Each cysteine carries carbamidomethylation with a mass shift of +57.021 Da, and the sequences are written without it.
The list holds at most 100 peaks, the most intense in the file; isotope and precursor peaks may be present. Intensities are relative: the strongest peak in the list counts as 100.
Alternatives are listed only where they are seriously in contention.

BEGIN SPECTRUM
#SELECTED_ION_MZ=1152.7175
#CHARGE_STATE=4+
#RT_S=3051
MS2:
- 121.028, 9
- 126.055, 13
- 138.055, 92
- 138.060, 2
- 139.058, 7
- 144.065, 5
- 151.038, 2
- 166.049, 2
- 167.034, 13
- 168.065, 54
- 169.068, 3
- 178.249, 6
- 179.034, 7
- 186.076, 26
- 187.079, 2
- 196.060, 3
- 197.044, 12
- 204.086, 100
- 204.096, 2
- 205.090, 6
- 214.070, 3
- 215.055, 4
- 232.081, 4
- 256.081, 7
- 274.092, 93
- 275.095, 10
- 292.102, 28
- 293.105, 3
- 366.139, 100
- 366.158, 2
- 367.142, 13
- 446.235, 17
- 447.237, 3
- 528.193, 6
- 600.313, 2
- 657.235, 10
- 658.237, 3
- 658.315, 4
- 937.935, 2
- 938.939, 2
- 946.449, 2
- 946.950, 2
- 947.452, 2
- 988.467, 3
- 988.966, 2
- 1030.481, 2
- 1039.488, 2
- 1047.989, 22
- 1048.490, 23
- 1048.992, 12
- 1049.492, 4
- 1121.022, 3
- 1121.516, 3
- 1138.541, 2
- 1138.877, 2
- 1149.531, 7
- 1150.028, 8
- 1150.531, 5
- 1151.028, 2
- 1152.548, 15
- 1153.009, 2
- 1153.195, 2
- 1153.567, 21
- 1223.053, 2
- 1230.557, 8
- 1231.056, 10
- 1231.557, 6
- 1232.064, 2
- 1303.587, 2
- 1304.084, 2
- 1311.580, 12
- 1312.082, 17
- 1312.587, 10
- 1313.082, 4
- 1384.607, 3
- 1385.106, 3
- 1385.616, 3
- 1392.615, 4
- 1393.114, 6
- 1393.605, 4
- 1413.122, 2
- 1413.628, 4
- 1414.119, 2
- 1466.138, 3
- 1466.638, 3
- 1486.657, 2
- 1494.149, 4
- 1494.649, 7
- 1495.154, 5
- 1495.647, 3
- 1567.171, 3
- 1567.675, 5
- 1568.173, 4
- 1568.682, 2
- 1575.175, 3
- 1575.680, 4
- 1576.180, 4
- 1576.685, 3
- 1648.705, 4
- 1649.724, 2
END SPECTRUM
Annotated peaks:
  446.235 y(4)
  658.315 y(6) +PD
  600.313 b(5)
  138.055 HexNAc fragment
  144.065 HexNAc fragment
  168.065 HexNAc-2H2O
  186.076 HexNAc-H2O
  204.086 HexNAc
  274.092 NeuAc-H2O
  292.102 NeuAc
  366.139 HexHexNAc
  528.193 Hex2HexNAc
  657.235 HexHexNAcNeuAc
  946.449 Y0++
  1047.989 Y1++
  1121.022 Y1+Fuc++
  1149.531 Y2++
  1230.557 Y3++
  1311.580 Y4++
  1392.615 Y5++
  139.058 HexNAc fragment isotope
  169.068 HexNAc-2H2O isotope
  187.079 HexNAc-H2O isotope
  205.090 HexNAc isotope
  275.095 NeuAc-H2O isotope
  293.105 NeuAc isotope
  367.142 HexHexNAc isotope
  447.237 y(4) isotope
  658.237 HexHexNAcNeuAc isotope
  946.950 Y0++ isotope
  947.452 Y0++ 2nd isotope
  1048.490 Y1++ isotope
  1048.992 Y1++ 2nd isotope
  1049.492 Y1++ 3rd isotope
  1121.516 Y1+Fuc++ isotope
  1150.028 Y2++ isotope
  1150.531 Y2++ 2nd isotope
  1151.028 Y2++ 3rd isotope
  1231.056 Y3++ isotope
  1231.557 Y3++ 2nd isotope
  1232.064 Y3++ 3rd isotope
  1312.082 Y4++ isotope
  1312.587 Y4++ 2nd isotope
  1313.082 Y4++ 3rd isotope
  1393.114 Y5++ isotope
  1393.605 Y5++ 2nd isotope
Call: TVYVHAN[Glycan:HexNAc5Hex6Fuc1NeuAc2]QTGYPDPSSR
Confidence: strong, 90%
Formula: C186H291N31O103
Calculated monoisotopic mass: 4606.8486 Da
Intensity explained: 77%
Source protein: Aggrecan core protein (ACAN, P16112)
Protein positions: 327-343

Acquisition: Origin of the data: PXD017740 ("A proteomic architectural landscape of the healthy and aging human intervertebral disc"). The origin of the sample is Homo sapiens. Recorded for this sample: material: intervertebral disc; extract: 4M guanidine hydrochloride extract, tryptic peptides; fraction: high pH reversed-phase fraction 2. The proteins had been digested by trypsin. MS2 spectra: HCD, acquired on Orbitrap Fusion Lumos.